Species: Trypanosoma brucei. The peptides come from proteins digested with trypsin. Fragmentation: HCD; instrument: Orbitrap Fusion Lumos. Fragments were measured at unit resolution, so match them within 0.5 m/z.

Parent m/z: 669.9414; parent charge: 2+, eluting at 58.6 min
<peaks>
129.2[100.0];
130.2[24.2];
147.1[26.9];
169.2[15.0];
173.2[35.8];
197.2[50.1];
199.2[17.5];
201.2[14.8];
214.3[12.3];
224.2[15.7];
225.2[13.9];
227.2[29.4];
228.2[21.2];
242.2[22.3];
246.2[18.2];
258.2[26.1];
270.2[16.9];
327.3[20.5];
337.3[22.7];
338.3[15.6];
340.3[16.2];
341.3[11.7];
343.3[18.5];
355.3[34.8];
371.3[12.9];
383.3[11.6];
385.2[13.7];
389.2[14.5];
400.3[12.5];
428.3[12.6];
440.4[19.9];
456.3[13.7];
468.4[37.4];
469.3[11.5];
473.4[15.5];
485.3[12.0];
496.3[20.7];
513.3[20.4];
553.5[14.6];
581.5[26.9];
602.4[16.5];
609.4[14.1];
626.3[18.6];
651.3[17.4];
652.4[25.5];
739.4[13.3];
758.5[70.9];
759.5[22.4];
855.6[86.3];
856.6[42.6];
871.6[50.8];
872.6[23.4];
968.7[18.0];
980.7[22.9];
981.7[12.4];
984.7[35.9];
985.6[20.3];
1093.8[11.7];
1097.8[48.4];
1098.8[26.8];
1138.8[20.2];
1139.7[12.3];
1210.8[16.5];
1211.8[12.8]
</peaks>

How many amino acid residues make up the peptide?
12 residues long.

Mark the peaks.
y1 147.1, y2 246.2, y4 473.4, y5 602.4, y7 758.5, y8 871.6, y9 984.7, y10 1097.8, y11 1210.8, b2 242.2, b3 355.3, b4 468.4, b5 581.5, b9 980.7, b10 1093.8, y1-H2O 129.2, y4-NH3 456.3, b2-H2O 224.2, b3-H2O 337.3, a2 214.3, a3 327.3, a4 440.4, a5 553.5, b4 M+1 469.3, y7 M+1 759.5, y8 M+1 872.6, b9 M+1 981.7, y9 M+1 985.6, y10 M+1 1098.8, y11 M+1 1211.8

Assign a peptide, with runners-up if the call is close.
KLLLLGVENLVK, firm, 99%

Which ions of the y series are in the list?
y1, y2, y4, y5, y7, y8, y9, y10 and y11.

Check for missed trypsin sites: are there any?
Yes, 1; the enzyme did not cut after K1.

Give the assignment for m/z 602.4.
The m/z 602.4 peak is y5, meaning the last 5 residues (ENLVK), charge 1+.

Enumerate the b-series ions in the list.
b2, b3, b4, b5, b9 and b10.